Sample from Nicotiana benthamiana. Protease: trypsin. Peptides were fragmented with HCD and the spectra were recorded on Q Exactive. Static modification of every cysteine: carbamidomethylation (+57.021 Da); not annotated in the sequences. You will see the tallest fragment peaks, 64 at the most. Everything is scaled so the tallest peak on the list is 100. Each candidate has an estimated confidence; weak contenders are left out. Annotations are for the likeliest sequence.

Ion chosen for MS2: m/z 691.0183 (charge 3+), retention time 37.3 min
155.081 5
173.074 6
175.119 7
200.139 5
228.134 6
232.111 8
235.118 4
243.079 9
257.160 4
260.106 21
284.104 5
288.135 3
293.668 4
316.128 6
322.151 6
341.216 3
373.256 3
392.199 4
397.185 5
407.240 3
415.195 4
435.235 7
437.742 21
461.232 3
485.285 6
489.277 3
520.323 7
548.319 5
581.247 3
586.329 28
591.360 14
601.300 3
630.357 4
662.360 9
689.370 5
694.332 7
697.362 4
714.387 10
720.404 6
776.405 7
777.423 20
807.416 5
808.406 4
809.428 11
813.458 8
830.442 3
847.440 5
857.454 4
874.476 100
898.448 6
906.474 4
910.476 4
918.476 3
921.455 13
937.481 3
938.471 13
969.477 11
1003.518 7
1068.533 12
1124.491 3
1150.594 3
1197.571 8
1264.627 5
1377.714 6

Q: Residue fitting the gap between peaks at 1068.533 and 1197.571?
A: The distance between the peaks is 129.038, which fits the residue mass of glutamine (Q) with deamidation, 129.043.

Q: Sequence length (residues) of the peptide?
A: Length: 18 residues.

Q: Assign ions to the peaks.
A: 874.48: y8+, 437.74: y8++, 260.11: b2+, 777.42: y7+, 591.36: y5+, 921.46: b8+, 1068.53: b9+, 662.36: internal PSHILN, 1197.57: b10+, 232.11: a2+, 694.33: b6+, 435.24: internal PSHI, 1003.52: y9+, 520.32: y4+, 175.12: y1+, 720.40: y6+, 228.13: internal LN, 1377.71: y12+, 322.15: internal PSH, 1264.63: y11+, 155.08: internal PG, 200.14: internal LN-CO, 807.42: b7+, 548.32: internal PSHIL, 906.47: y16++, 857.45: y8-NH3+, 257.16: y2-NH3+, 581.25: b5+, 373.26: y3+, 461.23: b8++, 1150.59: y10+, 341.22: internal ILN, 601.30: internal PGEAFV

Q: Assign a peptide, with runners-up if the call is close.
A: VCPSHILNFQ[+0.9840]PGEAFVVR
Confidence: 99%
Lower-ranked matches: none

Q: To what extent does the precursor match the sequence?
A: Since the calculated m/z is 691.0192, the error works out to -1.3 ppm.

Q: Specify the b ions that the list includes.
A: b2, b5, b6, b7, b8, b9 and b10.